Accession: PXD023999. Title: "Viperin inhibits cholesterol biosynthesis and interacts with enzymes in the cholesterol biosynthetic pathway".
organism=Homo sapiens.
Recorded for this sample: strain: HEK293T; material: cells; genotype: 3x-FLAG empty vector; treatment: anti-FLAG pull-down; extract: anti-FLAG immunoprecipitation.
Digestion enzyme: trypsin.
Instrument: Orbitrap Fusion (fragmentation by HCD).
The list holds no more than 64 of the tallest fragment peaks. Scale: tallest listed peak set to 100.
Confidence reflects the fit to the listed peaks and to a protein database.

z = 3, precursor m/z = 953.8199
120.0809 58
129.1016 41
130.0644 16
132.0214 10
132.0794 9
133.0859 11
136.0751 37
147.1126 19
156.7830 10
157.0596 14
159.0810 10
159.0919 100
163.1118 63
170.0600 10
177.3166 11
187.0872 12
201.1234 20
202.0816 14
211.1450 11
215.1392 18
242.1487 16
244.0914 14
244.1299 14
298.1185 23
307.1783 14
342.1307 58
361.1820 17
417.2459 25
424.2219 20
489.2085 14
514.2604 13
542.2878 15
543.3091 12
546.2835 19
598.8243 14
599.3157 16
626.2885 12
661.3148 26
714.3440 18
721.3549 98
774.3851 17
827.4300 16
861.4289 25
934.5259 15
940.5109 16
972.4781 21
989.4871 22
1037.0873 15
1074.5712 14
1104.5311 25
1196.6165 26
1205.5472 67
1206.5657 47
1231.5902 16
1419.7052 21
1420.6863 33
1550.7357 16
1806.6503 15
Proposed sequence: GKQDIGDILQQIMTITDQSLDEAQAK
Confidence: secure, 99%
Competing matches: none in contention
Mods: none
Chemical formula: C120H203N33O45S
Precursor error: +1.6 ppm
Share of listed intensity explained: 35%
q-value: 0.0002
From protein: Pre-B-cell leukemia transcription factor 2 (PBX2, P40425)
Protein positions: 49-74
Protein's organism: Homo sapiens
Observed mass: 2858.438 Da
Order taken from the database: G1-I5, T14-I15, A23-A25
Labelled peaks:
120.0809 58 none
129.1016 41 y(1)-H2O
130.0644 16 none
132.0214 10 none
132.0794 9 none
133.0859 11 none
136.0751 37 none
147.1126 19 y(1)
156.7830 10 none
157.0596 14 none
159.0810 10 none
159.0919 100 none
163.1118 63 none
170.0600 10 none
177.3166 11 none
187.0872 12 none
201.1234 20 y(2)-NH3
202.0816 14 none
211.1450 11 none
215.1392 18 none
242.1487 16 none
244.0914 14 none
244.1299 14 none
298.1185 23 none
307.1783 14 none
342.1307 58 none
361.1820 17 none
417.2459 25 y(4)
424.2219 20 none
489.2085 14 none
514.2604 13 none
542.2878 15 b(5)
543.3091 12 none
546.2835 19 y(5)
598.8243 14 b(11)(2+)
599.3157 16 b(6)
626.2885 12 none
661.3148 26 y(6)
714.3440 18 b(7)
721.3549 98 none
774.3851 17 y(7)
827.4300 16 b(8)
861.4289 25 y(8)
934.5259 15 none
940.5109 16 b(9)
972.4781 21 y(9)-NH3
989.4871 22 y(9)
1037.0873 15 none
1074.5712 14 none
1104.5311 25 y(10)
1196.6165 26 b(11)
1205.5472 67 y(11)
1206.5657 47 none
1231.5902 16 none
1419.7052 21 y(13)
1420.6863 33 none
1550.7357 16 y(14)
1806.6503 15 none